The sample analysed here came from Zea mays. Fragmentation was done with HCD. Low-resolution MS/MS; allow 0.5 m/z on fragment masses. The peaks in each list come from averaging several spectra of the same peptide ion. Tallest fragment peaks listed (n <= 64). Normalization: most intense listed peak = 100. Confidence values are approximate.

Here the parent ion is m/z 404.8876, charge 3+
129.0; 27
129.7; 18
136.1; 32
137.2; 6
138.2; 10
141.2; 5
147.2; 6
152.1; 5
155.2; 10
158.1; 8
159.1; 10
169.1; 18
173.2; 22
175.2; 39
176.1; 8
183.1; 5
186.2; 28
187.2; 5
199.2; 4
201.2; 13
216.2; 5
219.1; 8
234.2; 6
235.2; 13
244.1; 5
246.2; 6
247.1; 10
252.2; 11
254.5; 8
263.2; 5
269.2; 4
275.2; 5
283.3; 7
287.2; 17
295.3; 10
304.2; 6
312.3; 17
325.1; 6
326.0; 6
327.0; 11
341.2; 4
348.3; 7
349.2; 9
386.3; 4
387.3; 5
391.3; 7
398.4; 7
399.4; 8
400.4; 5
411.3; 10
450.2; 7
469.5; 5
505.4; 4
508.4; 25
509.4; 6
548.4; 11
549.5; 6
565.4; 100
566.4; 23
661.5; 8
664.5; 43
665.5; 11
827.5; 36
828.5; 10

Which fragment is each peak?
y_1: 175.2
y_2: 312.3
y_3: 411.3
y_4: 508.4
y_5: 565.4
y_5(2+): 283.3
y_6: 664.5
y_7: 827.5
b_2: 201.2
b_4: 386.3
y_2-NH3: 295.3
b_2-H2O: 183.1
a_2: 173.2
y_5-NH3 or y_10-H2O(2+): 548.4
immonium Y: 136.1
y_4+i: 509.4
y_5+i: 566.4
y_6+i: 665.5
y_7+i: 828.5

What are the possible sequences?
VTGQYVGPVHR, very high, 99%

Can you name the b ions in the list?
b2 and b4.

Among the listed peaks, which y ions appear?
y1, y2, y3, y4, y5, y6 and y7.

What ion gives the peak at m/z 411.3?
The ion observed at m/z 411.3 is y_3. It represents the last 3 residues (VHR), charge 1+.

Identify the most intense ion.
The peak at m/z 565.4 comes from y_5, that is, the last 5 residues (GPVHR), charge 1+.